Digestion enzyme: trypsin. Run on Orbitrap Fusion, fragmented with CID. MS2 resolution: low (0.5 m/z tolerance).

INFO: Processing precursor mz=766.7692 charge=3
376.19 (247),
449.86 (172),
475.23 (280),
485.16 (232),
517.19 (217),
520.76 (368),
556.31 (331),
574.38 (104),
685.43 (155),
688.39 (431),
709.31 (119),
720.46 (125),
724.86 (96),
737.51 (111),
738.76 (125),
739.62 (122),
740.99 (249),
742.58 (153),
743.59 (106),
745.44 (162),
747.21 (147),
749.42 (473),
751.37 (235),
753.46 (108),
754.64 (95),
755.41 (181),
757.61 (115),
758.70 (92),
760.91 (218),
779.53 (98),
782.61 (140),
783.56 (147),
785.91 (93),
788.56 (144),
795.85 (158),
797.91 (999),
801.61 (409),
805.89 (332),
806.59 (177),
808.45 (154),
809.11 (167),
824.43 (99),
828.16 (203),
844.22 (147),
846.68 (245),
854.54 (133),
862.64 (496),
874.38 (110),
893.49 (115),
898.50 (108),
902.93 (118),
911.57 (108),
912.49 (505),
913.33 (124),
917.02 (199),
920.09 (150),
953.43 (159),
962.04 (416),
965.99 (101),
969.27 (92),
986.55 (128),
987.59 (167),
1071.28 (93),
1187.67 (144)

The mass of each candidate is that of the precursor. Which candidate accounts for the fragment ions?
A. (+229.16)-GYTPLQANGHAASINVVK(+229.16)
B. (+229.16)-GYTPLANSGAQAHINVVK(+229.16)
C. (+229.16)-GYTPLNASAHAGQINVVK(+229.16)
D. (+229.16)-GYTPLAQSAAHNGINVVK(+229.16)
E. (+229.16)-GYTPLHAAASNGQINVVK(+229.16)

Final answer: E, (+229.16)-GYTPLHAAASNGQINVVK(+229.16). Counting the matched b and y ions gives 12 for A, 12 for B, 14 for C, 13 for D and 20 for E.

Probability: 99%
Peak annotations:
376.19	y1
449.86	b6++
475.23	y2
485.16	b7++
520.76	b8++
556.31	b9++ or y3-H2O
574.38	y3
685.43	b12++
688.39	y4
749.42	b13++
801.61	y5
805.89	b14++
862.64	b15++
874.38	y15++
898.50	b6
912.49	b16++
962.04	b17++
986.55	y7
1187.67	y9